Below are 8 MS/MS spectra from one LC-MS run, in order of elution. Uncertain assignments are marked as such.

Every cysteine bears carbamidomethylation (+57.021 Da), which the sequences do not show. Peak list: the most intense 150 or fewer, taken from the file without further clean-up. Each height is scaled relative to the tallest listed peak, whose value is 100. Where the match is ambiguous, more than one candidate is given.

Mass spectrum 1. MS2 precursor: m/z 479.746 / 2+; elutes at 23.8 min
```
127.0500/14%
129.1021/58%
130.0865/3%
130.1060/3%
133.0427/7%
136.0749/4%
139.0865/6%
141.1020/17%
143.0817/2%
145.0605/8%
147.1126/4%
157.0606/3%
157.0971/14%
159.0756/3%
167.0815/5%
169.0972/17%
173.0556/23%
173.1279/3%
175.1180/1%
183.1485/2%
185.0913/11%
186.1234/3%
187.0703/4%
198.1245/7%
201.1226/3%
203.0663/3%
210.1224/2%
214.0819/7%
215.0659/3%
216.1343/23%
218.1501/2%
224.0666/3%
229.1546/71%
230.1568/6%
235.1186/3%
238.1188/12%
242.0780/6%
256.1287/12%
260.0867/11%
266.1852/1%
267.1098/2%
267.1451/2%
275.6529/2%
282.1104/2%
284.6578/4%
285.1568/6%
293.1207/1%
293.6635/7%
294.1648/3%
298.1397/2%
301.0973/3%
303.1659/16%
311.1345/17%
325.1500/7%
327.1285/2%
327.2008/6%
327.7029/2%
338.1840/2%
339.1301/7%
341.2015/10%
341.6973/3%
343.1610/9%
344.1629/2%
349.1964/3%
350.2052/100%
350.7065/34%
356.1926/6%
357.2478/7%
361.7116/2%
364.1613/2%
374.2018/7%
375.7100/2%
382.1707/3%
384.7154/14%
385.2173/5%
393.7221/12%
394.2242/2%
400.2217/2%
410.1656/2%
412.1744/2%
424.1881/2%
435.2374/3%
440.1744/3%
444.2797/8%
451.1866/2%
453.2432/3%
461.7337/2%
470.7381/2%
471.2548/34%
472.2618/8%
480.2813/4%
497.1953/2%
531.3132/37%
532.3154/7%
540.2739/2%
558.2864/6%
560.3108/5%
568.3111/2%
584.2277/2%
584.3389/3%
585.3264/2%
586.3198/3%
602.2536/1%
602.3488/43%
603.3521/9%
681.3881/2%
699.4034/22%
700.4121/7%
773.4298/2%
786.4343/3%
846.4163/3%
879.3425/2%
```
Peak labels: 229.1546 y2 +PI | 357.2478 y3 +K | 444.2797 y4 +S | 531.3132 y5 +S | 602.3488 y6 +A | 699.4034 y7 +P | 350.2052 y7++ | 786.4343 y8 +S | 393.7221 y8++ | 173.0556 b2 +GD | 260.0867 b3 +S | 584.3389 y6-H2O | 585.3264 y6-NH3 | 681.3881 y7-H2O | 341.2015 y7-H2O++ | 384.7154 y8-H2O++ | 242.0780 b3-H2O | 339.1301 b4-H2O | 410.1656 b5-H2O | 497.1953 b6-H2O | 584.2277 b7-H2O | 145.0605 a2 | 470.7381 parent-H2O++ | 141.1020 internal PA-CO | 157.0971 internal SP-CO | 159.0756 internal AS | 167.0815 internal SP-H2O | 169.0972 internal PA | 185.0913 internal SP | 198.1245 internal SK-H2O | 203.0663 internal DS | 216.1343 internal SK | 238.1188 internal SPA-H2O | 256.1287 internal SPA | 285.1568 internal SSK-H2O | 303.1659 internal SSK | 343.1610 internal SPAS | 374.2018 internal ASSK | 400.2217 internal SSKP | 471.2548 internal PASSK | 568.3111 internal PASSKP | 230.1568 y2 isotope | 344.1629 internal SPAS isotope | 350.7065 y7++ isotope | 385.2173 y8-H2O++ isotope | 394.2242 y8++ isotope | 472.2618 internal PASSK isotope | 532.3154 y5 isotope | 603.3521 y6 isotope | 700.4121 y7 isotope
Proposed sequence: GDSPASSKPI (very high)

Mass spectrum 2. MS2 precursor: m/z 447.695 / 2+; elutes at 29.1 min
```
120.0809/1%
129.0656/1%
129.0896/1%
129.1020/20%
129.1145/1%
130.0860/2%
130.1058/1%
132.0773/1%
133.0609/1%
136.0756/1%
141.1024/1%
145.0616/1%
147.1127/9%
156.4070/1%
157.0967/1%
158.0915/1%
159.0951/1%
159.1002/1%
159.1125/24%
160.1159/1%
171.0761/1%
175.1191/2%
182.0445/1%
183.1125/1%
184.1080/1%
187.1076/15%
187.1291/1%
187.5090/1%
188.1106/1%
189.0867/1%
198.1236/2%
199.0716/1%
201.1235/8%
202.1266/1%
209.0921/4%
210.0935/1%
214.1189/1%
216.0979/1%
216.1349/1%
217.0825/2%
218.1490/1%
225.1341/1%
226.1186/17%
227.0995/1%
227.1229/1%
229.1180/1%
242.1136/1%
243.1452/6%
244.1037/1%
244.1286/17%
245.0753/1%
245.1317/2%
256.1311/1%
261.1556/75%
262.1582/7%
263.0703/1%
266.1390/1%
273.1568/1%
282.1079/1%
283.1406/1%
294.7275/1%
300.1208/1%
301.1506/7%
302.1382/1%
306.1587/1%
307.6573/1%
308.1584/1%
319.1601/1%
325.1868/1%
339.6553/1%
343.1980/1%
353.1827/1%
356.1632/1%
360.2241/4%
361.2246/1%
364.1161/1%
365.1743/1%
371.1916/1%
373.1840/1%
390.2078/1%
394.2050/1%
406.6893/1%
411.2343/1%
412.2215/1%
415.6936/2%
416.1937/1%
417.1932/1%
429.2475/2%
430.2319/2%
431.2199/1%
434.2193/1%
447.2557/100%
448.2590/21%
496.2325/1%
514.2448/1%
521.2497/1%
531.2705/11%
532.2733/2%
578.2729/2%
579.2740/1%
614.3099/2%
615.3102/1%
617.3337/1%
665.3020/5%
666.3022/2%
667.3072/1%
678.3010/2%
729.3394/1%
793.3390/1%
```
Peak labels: 175.1191 y1 +R | 306.1587 y2 +M | 434.2193 y3 +Q | 531.2705 y4 +P | 266.1390 y4++ | 678.3010 y5 +M[Oxidation] | 339.6553 y5++ | 793.3390 y6 +D | 217.0825 b2 +TD | 364.1161 b3 +M[Oxidation] | 158.0915 y1-NH3 | 514.2448 y4-NH3 | 614.3099 y5-CH4SO | 307.6573 y5-CH4SO++ | 729.3394 y6-CH4SO | 199.0716 b2-H2O | 300.1208 b3-CH4SO | 189.0867 a2 | 415.6936 parent-CH4SO++ | 129.1145 immonium R | 416.1937 parent-CH4SO++ isotope | 532.2733 y4 isotope | 615.3102 y5-CH4SO isotope
Proposed sequence: TDM[Oxidation]PQMR (low)

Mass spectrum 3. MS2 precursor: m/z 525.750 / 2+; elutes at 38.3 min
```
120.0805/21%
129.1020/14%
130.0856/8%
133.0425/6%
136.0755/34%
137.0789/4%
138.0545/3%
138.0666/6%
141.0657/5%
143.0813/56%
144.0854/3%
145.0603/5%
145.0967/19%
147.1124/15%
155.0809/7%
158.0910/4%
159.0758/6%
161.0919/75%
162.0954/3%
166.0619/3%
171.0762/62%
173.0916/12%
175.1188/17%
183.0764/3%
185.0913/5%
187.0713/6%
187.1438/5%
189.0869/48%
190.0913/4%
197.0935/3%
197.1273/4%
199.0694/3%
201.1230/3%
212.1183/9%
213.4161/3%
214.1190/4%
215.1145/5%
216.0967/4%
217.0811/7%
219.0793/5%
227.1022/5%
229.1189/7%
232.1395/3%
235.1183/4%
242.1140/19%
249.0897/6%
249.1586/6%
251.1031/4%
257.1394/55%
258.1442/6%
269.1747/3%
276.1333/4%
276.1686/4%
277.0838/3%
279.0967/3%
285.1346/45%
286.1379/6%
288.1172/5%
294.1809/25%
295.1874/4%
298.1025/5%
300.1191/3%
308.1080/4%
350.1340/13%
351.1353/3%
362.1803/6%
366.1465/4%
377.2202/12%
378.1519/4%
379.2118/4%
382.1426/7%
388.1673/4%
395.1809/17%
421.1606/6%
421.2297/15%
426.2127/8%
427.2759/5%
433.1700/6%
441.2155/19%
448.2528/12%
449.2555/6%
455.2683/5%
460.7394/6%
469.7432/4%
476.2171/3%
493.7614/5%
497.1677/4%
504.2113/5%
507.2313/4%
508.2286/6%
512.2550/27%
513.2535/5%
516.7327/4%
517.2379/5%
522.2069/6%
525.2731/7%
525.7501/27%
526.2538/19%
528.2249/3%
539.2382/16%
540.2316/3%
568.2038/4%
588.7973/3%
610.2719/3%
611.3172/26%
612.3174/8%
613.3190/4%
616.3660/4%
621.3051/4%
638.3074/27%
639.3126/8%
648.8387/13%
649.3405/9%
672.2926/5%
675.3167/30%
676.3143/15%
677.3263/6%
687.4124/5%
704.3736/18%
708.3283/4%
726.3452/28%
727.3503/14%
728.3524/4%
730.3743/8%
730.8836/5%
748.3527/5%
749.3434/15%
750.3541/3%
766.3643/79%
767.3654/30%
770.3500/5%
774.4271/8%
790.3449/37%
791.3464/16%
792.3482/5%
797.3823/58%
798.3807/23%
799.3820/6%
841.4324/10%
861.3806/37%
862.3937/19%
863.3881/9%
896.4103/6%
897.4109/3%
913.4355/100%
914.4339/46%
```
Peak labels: 175.1188 y1 +R | 232.1395 y2 +G | 379.2118 y3 +F | 539.2382 y4 +C | 638.3074 y5 +V | 766.3643 y6 +Q | 913.4355 y7 +F | 285.1346 b2 +HF | 672.2926 b5 +QVC | 158.0910 y1-NH3 | 215.1145 y2-NH3 | 362.1803 y3-NH3 | 522.2069 y4-NH3 | 749.3434 y6-NH3 | 896.4103 y7-NH3 | 395.1809 b3-H2O | 257.1394 a2 | 517.2379 parent-NH3++ | 525.7501 parent++ | 388.1673 internal QVC | 120.0805 immonium F | 133.0425 immonium C(cam) | 258.1442 a2 isotope | 286.1379 b2 isotope | 526.2538 parent++ isotope | 639.3126 y5 isotope | 767.3654 y6 isotope | 897.4109 y7-NH3 isotope | 914.4339 y7 isotope
Proposed sequence: HFQVCFGR (very high)

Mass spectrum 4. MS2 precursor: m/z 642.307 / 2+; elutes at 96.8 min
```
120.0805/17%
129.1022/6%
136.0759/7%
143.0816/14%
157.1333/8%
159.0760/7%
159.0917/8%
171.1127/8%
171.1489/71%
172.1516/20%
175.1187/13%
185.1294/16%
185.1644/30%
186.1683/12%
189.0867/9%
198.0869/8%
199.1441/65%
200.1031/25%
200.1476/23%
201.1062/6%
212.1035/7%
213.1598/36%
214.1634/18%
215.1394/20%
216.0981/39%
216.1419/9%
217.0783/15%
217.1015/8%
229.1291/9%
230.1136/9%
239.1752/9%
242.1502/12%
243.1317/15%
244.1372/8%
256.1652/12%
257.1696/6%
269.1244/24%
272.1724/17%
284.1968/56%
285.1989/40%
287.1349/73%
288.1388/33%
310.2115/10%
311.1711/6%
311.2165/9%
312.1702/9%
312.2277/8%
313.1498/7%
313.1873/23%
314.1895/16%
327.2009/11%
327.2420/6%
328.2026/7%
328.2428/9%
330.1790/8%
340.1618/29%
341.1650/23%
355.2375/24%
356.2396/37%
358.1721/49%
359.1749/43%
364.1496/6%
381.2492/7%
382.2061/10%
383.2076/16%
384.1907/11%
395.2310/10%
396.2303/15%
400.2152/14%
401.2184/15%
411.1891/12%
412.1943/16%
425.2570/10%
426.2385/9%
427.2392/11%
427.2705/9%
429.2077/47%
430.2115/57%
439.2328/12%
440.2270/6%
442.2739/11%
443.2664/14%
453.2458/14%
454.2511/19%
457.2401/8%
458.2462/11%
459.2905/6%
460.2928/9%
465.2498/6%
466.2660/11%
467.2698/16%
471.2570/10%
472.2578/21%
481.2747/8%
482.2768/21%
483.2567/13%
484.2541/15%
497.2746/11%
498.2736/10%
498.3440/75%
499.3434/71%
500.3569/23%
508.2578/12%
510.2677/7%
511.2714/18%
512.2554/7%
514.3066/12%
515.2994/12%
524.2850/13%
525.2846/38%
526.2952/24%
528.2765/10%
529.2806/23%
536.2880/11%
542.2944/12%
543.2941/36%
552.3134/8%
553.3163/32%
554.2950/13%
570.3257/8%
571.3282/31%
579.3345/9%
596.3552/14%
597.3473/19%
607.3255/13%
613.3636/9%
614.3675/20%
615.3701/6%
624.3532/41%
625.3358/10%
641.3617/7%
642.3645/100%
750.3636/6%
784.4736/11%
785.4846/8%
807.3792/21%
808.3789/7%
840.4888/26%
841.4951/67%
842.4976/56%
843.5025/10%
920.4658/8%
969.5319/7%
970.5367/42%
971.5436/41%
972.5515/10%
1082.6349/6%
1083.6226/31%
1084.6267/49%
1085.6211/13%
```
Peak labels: 175.1187 y1 +R | 272.1724 y2 +P | 401.2184 y3 +E | 750.3636 y5 +YW | 807.3792 y6 +G | 920.4658 y7 +L | 217.0783 b2 +SE | 364.1496 b3 +F | 383.2076 y3-H2O | 384.1907 y3-NH3 | 189.0867 a2 | 120.0805 immonium F | 136.0759 immonium Y | 159.0917 immonium W | 808.3789 y6 isotope
Proposed sequence: SEFLGYWEPR (low)

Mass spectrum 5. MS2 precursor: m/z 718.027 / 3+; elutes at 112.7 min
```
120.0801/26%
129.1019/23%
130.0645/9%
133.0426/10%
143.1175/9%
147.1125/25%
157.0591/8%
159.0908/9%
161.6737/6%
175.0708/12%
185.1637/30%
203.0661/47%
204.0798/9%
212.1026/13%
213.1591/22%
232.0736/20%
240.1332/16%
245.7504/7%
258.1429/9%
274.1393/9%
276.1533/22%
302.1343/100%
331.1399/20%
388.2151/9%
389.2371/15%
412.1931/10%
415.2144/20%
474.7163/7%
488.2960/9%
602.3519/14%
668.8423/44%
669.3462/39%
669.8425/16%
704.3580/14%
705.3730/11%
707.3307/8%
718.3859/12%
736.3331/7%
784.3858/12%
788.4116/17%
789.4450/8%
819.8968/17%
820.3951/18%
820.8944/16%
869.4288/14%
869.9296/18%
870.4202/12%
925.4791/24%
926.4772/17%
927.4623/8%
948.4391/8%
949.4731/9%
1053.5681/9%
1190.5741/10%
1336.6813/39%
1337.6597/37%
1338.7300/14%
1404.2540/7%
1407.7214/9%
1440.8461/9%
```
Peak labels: 147.1125 y1 +K | 276.1533 y2 +E | 389.2371 y3 +L | 602.3519 y5 +NV | 925.4791 y7 +HW | 1053.5681 y8 +Q | 1336.6813 y10 +PW | 668.8423 y10++ | 1407.7214 y11 +A | 704.3580 y11++ | 784.3858 y12++ +C | 819.8968 y13++ +A | 869.4288 y14++ +V | 203.0661 b2 +SD | 302.1343 b3 +V | 415.2144 b4 +I | 129.1019 y1-H2O | 258.1429 y2-H2O | 175.0708 a2 | 274.1393 a3 | 185.1637 internal VI-CO | 204.0798 internal AC-CO | 213.1591 internal VI | 232.0736 internal AC | 133.0426 immonium C(cam) | 159.0908 immonium W | 669.3462 y10++ isotope | 669.8425 y10++ 2nd isotope | 820.3951 y13++ isotope | 820.8944 y13++ 2nd isotope | 869.9296 y14++ isotope | 926.4772 y7 isotope
Proposed sequence: SDVIVACAPWQHWNVLEK (very high)

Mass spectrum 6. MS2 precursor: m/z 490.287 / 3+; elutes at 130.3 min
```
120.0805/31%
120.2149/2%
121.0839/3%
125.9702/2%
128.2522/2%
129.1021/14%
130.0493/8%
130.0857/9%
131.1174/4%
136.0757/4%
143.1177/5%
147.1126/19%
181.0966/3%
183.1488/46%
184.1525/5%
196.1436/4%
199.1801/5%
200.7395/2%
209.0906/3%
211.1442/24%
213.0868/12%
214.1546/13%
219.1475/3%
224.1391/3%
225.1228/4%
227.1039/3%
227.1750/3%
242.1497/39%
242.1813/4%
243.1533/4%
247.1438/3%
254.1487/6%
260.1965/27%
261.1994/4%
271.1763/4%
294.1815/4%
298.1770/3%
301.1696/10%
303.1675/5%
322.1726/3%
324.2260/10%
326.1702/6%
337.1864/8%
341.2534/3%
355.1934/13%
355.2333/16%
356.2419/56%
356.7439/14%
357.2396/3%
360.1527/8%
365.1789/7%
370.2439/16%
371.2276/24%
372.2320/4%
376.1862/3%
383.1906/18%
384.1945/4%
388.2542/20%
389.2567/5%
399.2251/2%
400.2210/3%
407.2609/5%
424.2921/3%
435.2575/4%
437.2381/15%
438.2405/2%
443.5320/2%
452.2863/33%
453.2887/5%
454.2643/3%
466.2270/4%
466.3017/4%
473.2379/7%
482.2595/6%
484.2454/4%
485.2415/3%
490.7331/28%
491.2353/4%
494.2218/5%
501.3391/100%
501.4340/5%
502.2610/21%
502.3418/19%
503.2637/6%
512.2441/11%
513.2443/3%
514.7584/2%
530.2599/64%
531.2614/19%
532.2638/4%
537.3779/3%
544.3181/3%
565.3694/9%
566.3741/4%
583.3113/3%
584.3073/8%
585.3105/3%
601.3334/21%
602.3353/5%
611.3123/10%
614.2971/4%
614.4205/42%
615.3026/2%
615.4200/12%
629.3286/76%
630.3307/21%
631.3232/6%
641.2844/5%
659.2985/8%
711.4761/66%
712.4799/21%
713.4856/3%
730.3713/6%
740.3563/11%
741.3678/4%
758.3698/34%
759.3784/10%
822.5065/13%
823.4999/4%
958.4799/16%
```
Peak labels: 147.1126 y1 +K | 260.1965 y2 +I | 388.2542 y3 +Q | 501.3391 y4 +I | 614.4205 y5 +I | 711.4761 y6 +P | 356.2419 y6++ | 254.1487 b3 +GLT[Dehydrated] | 383.1906 b4 +E | 530.2599 b5 +F | 629.3286 b6 +V | 758.3698 b7 +E | 129.1021 y1-H2O | 130.0857 y1-NH3 | 370.2439 y3-H2O | 371.2276 y3-NH3 | 822.5065 y7-H2O | 365.1789 b4-H2O | 512.2441 b5-H2O | 611.3123 b6-H2O | 740.3563 b7-H2O | 143.1177 a2 | 601.3334 a6 | 730.3713 a7 | 183.1488 internal PI-CO | 199.1801 internal II-CO | 209.0906 internal EP-H2O | 211.1442 internal PI | 213.0868 internal T[Dehydrated]E | 214.1546 internal IQ-CO | 219.1475 internal FV-CO | 227.1039 internal EP | 227.1750 internal II | 242.1497 internal IQ | 247.1438 internal FV | 324.2260 internal PII | 326.1702 internal LT[Dehydrated]E | 355.2333 internal IIQ | 360.1527 internal T[Dehydrated]EF | 376.1862 internal EFV | 452.2863 internal PIIQ | 473.2379 internal LT[Dehydrated]EF | 565.3694 internal PIIQI | 120.0805 immonium F | 121.0839 immonium F isotope | 184.1525 internal PI-CO isotope | 243.1533 internal IQ isotope | 261.1994 y2 isotope | 356.7439 y6++ isotope | 372.2320 y3-NH3 isotope | 384.1945 b4 isotope | 389.2567 y3 isotope | 453.2887 internal PIIQ isotope | 502.3418 y4 isotope | 513.2443 b5-H2O isotope | 531.2614 b5 isotope | 532.2638 b5 2nd isotope | 566.3741 internal PIIQI isotope | 602.3353 a6 isotope | 615.4200 y5 isotope | 630.3307 b6 isotope | 712.4799 y6 isotope | 713.4856 y6 2nd isotope | 759.3784 b7 isotope
Proposed sequence: GLT[Dehydrated]EFVEPIIQIK (low); alternatively GLTE[Dehydrated]FVEPIIQIK (very low)
The peaks do not settle the modification site.

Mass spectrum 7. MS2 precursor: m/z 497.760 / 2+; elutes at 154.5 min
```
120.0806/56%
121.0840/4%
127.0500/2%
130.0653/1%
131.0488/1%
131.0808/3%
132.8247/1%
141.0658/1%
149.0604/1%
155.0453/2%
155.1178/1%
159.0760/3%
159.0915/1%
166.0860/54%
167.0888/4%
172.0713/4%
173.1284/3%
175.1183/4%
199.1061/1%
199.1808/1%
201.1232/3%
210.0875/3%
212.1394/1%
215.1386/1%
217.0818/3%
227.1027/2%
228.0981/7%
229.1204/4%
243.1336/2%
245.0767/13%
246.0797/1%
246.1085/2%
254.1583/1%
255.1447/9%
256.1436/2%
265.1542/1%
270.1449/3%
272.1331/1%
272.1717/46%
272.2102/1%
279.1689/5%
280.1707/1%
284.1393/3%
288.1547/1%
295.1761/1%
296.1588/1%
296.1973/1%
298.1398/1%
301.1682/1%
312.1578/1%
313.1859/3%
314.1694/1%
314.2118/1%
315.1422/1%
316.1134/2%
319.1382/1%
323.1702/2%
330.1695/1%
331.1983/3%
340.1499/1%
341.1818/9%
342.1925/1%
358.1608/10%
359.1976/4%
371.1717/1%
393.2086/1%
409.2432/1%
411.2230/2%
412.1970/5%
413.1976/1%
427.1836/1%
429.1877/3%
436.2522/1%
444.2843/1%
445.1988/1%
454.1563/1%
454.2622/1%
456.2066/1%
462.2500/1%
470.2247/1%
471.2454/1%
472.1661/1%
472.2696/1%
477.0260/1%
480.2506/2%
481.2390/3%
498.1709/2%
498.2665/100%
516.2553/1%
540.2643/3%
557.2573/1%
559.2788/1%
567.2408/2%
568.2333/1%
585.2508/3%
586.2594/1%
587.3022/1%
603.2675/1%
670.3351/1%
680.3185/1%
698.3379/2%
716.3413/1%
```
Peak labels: 166.0860 y1 +F | 279.1689 y2 +L | 159.0760 b2 +AS | 246.1085 b3 +S | 359.1976 b4 +I | 472.2696 b5 +I | 587.3022 b6 +D | 716.3413 b7 +E | 141.0658 b2-H2O | 228.0981 b3-H2O | 341.1818 b4-H2O | 454.2622 b5-H2O | 698.3379 b7-H2O | 131.0808 a2 | 331.1983 a4 | 173.1284 internal SI-CO | 201.1232 internal SI | 215.1386 internal EL-CO | 217.0818 internal DE-CO | 243.1336 internal EL | 245.0767 internal DE | 270.1449 internal SSI-H2O | 288.1547 internal SSI | 340.1499 internal IDE-H2O | 358.1608 internal IDE | 471.2454 internal IIDE | 120.0806 immonium F | 121.0840 immonium F isotope | 167.0888 y1 isotope | 246.0797 internal DE isotope | 280.1707 y2 isotope
Proposed sequence: ASSIIDELF (very high)

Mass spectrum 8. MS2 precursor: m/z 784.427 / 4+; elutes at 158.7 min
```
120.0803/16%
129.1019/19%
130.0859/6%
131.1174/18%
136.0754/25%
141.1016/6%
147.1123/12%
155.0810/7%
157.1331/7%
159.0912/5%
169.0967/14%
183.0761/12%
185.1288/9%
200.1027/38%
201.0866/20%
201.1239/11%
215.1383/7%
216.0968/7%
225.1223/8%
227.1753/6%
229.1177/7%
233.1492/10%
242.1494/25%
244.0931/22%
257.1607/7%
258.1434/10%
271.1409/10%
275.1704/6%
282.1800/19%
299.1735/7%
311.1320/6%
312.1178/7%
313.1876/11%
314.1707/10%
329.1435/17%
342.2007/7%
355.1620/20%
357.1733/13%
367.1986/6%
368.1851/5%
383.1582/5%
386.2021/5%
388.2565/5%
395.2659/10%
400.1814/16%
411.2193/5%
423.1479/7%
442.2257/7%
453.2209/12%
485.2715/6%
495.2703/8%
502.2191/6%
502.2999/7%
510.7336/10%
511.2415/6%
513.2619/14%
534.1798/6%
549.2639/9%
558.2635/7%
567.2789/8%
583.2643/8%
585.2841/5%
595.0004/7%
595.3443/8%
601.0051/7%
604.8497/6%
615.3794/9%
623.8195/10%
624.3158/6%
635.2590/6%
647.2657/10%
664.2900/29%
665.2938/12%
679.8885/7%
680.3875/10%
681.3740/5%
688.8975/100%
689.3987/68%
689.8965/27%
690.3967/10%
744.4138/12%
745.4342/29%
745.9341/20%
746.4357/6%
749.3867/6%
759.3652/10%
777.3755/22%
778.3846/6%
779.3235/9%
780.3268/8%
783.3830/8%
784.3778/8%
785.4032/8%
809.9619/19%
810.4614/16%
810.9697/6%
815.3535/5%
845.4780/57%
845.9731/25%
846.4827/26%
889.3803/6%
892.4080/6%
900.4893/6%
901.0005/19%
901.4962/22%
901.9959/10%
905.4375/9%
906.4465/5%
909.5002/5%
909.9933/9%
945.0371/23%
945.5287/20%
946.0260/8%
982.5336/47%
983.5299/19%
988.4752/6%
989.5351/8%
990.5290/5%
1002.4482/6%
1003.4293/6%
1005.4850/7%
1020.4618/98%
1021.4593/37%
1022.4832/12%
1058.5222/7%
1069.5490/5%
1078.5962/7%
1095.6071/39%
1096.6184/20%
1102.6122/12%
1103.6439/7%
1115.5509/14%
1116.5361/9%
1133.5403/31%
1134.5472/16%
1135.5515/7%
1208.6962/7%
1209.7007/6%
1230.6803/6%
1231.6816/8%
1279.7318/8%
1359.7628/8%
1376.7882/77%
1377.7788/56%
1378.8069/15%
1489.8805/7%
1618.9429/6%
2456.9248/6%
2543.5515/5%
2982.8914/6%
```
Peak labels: 147.1123 y1 +K | 275.1704 y2 +Q | 388.2565 y3 +L | 502.2999 y4 +N | 615.3794 y5 +L | 744.4138 y6 +E | 845.4780 y7 +T | 982.5336 y8 +H | 1095.6071 y9 +L | 1208.6962 y10 +I | 604.8497 y10++ | 1279.7318 y11 +A | 1376.7882 y12 +P | 688.8975 y12++ | 1489.8805 y13 +L | 745.4342 y13++ | 809.9619 y14++ +E | 909.5002 y16++ +QA | 945.0371 y17++ +A | 242.1494 b2 +LQ | 299.1735 b3 +G | 386.2021 b4 +S | 549.2639 b5 +Y | 664.2900 b6 +D | 777.3755 b7 +L | 905.4375 b8 +Q | 1020.4618 b9 +D | 1133.5403 b10 +L | 129.1019 y1-H2O | 130.0859 y1-NH3 | 257.1607 y2-H2O | 258.1434 y2-NH3 | 485.2715 y4-NH3 | 1078.5962 y9-NH3 | 1359.7628 y12-NH3 | 679.8885 y12-H2O++ | 680.3875 y12-NH3++ | 900.4893 y16-H2O++ | 901.0005 y16-NH3++ | 225.1223 b2-NH3 | 368.1851 b4-H2O | 647.2657 b6-NH3 | 759.3652 b7-H2O | 1002.4482 b9-H2O | 1003.4293 b9-NH3 | 1115.5509 b10-H2O | 1116.5361 b10-NH3 | 141.1016 internal PA-CO | 157.1331 internal LA-CO | 169.0967 internal PA | 183.0761 internal AE-H2O | 185.1288 internal LA | 200.1027 internal AQ | 201.0866 internal AE | 201.1239 internal DL-CO | 216.0968 internal QD-CO | 227.1753 internal LL | 229.1177 internal DL | 244.0931 internal QD | 271.1409 internal AQA | 282.1800 internal LPA | 311.1320 internal QAE-H2O | 313.1876 internal LAQ | 314.1707 internal AEL | 329.1435 internal QAE | 342.2007 internal DLL | 357.1733 internal DLQ | 395.2659 internal LPAI | 400.1814 internal AQAE | 411.2193 internal AELP | 423.1479 internal GSYD | 442.2257 internal QAEL | 136.0754 immonium Y | 665.2938 b6 isotope | 689.3987 y12++ isotope | 689.8965 y12++ 2nd isotope | 690.3967 y12++ 3rd isotope | 745.9341 y13++ isotope | 746.4357 y13++ 2nd isotope | 778.3846 b7 isotope | 810.4614 y14++ isotope | 810.9697 y14++ 2nd isotope | 846.4827 y7 isotope | 901.4962 y16-NH3++ isotope | 901.9959 y16-NH3++ 2nd isotope | 906.4465 b8 isotope | 983.5299 y8 isotope | 1021.4593 b9 isotope | 1096.6184 y9 isotope | 1134.5472 b10 isotope | 1135.5515 b10 2nd isotope | 1209.7007 y10 isotope
Proposed sequence: LQGSYDLQDLLAQAELPAILHTELNLQK (very high)

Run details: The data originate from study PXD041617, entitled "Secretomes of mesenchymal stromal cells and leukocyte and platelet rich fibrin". Source organism: Homo sapiens. Recorded for this sample: material: L-PRF conditioned medium; extract: conditioned medium, 3 kDa ultrafiltration. Peptides were generated by digestion with trypsin. MS/MS on LTQ Orbitrap Elite, fragmentation by HCD.